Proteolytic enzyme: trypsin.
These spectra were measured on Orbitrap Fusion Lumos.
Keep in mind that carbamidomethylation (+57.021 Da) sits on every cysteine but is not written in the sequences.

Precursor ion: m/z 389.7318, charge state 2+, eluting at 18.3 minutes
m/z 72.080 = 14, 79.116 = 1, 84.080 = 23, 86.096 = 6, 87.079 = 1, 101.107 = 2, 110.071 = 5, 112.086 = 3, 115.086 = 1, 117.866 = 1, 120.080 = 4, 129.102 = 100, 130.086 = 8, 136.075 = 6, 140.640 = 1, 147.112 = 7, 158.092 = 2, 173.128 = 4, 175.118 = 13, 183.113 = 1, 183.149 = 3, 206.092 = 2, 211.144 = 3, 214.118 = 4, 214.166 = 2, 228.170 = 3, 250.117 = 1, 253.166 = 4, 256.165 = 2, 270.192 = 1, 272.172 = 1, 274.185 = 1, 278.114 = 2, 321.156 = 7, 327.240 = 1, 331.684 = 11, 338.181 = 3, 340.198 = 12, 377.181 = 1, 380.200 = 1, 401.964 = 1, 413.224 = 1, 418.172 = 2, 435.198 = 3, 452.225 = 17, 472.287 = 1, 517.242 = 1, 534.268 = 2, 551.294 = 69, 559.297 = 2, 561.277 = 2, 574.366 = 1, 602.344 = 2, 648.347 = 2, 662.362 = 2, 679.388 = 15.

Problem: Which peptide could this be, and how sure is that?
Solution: KVVGGYR
Assignment confidence: strong
Other contenders: none in contention

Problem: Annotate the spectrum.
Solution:
72.08 → imm(V)
84.08 → imm(K-NH3)
101.11 → a1
112.09 → imm(R-NH3)
136.08 → imm(Y)
158.09 → y1-NH3
175.12 → y1
211.14 → b2-NH3
214.12 → int. VGG
228.17 → b2
256.17 → int. VVG
278.11 → int. GGY
321.16 → y2-NH3
327.24 → b3
338.18 → y2
377.18 → int. VGGY
435.20 → y4-NH3
452.23 → y4
534.27 → y5-NH3
551.29 → y5

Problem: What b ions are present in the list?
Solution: b2 and b3.

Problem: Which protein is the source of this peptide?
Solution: Riboflavin biosynthesis protein (CTM58_08290, A0A2M8TVY2), residues 196 to 202 (not unique: other genes encoding it, 9).

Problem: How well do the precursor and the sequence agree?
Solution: Theoretical m/z 389.7321; mass error -0.9 ppm.